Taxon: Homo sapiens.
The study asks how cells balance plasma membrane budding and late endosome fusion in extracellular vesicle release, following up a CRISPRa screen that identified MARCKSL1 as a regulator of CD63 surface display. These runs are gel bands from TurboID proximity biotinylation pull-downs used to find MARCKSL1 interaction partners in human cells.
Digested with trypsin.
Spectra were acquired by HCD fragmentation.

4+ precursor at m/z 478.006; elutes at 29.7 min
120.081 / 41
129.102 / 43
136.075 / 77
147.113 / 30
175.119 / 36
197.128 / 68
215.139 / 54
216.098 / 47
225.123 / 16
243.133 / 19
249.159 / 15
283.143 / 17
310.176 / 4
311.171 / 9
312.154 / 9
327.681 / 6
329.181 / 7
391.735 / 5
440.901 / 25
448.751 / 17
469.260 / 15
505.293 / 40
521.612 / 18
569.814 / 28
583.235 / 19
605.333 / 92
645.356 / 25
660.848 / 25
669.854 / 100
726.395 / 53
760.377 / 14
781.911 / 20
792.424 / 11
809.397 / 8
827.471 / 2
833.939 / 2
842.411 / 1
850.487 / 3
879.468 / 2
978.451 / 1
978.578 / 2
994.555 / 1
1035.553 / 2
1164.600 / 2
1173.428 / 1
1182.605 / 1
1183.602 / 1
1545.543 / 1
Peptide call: ELSQIEAELNKHWRR 99%
Formula: C83H133N27O25 | Theoretical neutral mass: 1907.9966 Da | Backbone bonds with an ion: 9 of 14 | From protein: Nucleoporin NUP188 (NUP188, Q5SRE5) | Observed mass: 1907.995 Da | Order not shown by the fragments: E1-L2, S3-Q4, N10-K11, H12-R14
Annotation: {"175.119": "y1", "215.139": "a2", "216.098": "SQ internal", "225.123": "b2-H2O", "243.133": "b2", "311.171": "LSQ-H2O internal", "312.154": "b3-H2O", "327.681": "y4(2+)", "329.181": "LSQ internal", "448.751": "y6(2+)", "505.293": "y7(2+)", "569.814": "y8(2+)", "605.333": "y9(2+)", "660.848": "y10-H2O(2+)", "669.854": "y10(2+)", "726.395": "y11(2+)", "781.911": "y12-NH3(2+)", "833.939": "y13(2+)", "879.468": "y6-NH3"}